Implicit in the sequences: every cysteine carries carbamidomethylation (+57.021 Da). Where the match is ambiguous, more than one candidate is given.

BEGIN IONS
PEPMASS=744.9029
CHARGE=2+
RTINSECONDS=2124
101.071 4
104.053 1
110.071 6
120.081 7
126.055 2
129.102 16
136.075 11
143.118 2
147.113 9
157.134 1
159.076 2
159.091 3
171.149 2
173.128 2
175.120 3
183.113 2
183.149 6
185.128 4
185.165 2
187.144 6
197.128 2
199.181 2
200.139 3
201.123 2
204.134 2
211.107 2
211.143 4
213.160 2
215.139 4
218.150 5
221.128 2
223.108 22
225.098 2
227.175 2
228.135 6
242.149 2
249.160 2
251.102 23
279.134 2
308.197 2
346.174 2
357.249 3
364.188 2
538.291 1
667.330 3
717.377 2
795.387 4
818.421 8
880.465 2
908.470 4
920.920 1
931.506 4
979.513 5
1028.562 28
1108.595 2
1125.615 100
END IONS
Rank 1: SYLPPLTEEQLAK (prob. 0.99)
Mods: none; Chemical formula: C68H109N15O22; Monoisotopic mass: 1487.7872 Da; Error: +2.7 ppm; Intensity explained: 79%; Backbone bonds with an ion: 8 of 12; Observed mass: 1487.791 Da; Termini: one end was not made by the enzyme; Order not fixed by the main ion series: S1-Y2, E8-L11
What each peak is:
ion	m/z
Q immonium	101.071
y1-H2O	129.102
Y immonium	136.075
y1	147.113
internal LA-CO	157.134
internal LP-CO	183.149
internal LA	185.128
internal LT-CO	187.144
internal LT-H2O	197.128
y2-H2O	200.139
y2-NH3	201.123
internal LP	211.143
internal LT	215.139
y2	218.150
a2	223.108
internal QL	242.149
b2	251.102
internal LPP	308.197
b3-H2O	346.174
b3	364.188
internal PPLTE	538.291
internal PPLTEE	667.330
y6	717.377
y7	818.421
y8	931.506
y9	1028.562
y10-NH3	1108.595
y10	1125.615

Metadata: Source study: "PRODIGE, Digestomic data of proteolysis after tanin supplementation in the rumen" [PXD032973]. The sample was taken from Medicago x varia. Peptides were generated by digestion with trypsin.